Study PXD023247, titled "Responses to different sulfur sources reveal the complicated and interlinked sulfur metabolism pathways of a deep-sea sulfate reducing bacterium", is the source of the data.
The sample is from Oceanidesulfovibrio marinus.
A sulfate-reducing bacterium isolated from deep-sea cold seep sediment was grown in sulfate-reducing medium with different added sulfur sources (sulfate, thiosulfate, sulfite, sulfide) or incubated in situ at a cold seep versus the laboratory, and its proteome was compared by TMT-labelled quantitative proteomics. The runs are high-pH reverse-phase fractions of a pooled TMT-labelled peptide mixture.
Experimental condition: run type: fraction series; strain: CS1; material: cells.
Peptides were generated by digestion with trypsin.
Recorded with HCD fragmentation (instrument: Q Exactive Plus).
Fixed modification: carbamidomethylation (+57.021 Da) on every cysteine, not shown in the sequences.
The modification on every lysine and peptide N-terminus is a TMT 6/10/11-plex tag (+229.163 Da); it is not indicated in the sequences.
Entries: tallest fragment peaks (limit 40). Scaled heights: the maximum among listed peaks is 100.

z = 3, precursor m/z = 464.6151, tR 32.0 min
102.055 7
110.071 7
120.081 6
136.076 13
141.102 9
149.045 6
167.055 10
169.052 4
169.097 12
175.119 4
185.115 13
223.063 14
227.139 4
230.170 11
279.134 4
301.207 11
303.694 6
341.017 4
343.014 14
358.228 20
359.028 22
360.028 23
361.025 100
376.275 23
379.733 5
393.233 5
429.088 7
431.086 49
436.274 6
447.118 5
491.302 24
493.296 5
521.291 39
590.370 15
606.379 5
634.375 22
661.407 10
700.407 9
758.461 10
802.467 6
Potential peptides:
* QYIPAVDK, secure
PTMs: only the fixed ones; Mass error: +0.6 ppm; Explained intensity: 38%; Bonds covered: 7 of 7; Protein: Elongation factor G (fusA, A0A6P1ZPD8); Taxon: Oceanidesulfovibrio marinus; Residues whose order the peaks leave open: none
Interpreted peaks:
m/z 376.275: y1
m/z 491.302: y2
m/z 590.370: y3
m/z 661.407: y4
m/z 758.461: y5
m/z 379.733: y5++
m/z 436.274: y6++
m/z 358.228: b1
m/z 521.291: b2
m/z 634.375: b3
m/z 802.467: b5
m/z 493.296: a2
m/z 606.379: a3
m/z 136.076: imm. Y
m/z 230.170: cleaved tag